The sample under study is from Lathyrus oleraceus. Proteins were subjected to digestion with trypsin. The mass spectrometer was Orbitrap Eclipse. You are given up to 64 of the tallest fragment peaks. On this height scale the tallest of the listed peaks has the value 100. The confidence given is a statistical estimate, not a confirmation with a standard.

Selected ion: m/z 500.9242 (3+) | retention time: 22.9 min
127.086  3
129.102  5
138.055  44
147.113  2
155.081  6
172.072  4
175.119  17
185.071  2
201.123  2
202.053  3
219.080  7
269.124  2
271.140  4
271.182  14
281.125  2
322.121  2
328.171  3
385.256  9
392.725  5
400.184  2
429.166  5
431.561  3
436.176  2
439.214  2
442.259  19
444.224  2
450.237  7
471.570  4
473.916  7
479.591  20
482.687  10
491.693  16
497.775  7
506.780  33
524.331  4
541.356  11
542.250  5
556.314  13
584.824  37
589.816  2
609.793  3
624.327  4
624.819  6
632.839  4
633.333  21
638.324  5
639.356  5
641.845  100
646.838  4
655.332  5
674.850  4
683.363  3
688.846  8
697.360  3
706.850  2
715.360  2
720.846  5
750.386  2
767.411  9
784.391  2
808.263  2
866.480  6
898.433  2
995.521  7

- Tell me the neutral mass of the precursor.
  1499.751 Da, the result of (m/z minus 1.00728) times 3.

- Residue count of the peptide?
  Residue count: 13.

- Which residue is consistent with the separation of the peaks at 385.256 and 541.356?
  Gap: 156.100 | Match: arginine (R) | Residue mass: 156.101

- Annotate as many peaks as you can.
  175.119	y1+
385.256	y3+
541.356	y4+
271.182	y4++
392.725	y6++
442.259	y7++
506.780	y8++
556.314	y9++
584.824	y10++
641.845	y11++
715.360	y12++
219.080	b2+
524.331	y4-NH3+
639.356	y5-NH3+
767.411	y6-NH3+
866.480	y7-NH3+
995.521	y8-NH3+
497.775	y8-H2O++
632.839	y11-H2O++
633.333	y11-NH3++
683.363	y12-CH4SO++
706.850	y12-NH3++
155.081	b2-CH4SO+
269.124	b3-CH4SO+
479.591	precursor-CH4SO+++
172.072	internal NG
271.140	internal NGV
400.184	internal NGVE

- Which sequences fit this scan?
  AM[Oxidation]NGVEVQDRPLR (very strong)

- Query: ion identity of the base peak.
  The peak at m/z 641.845 comes from y11++, that is, the last 11 residues (NGVEVQDRPLR), charge 2+.

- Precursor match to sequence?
  Using the theoretical m/z of 500.9244, one obtains an error of -0.5 ppm.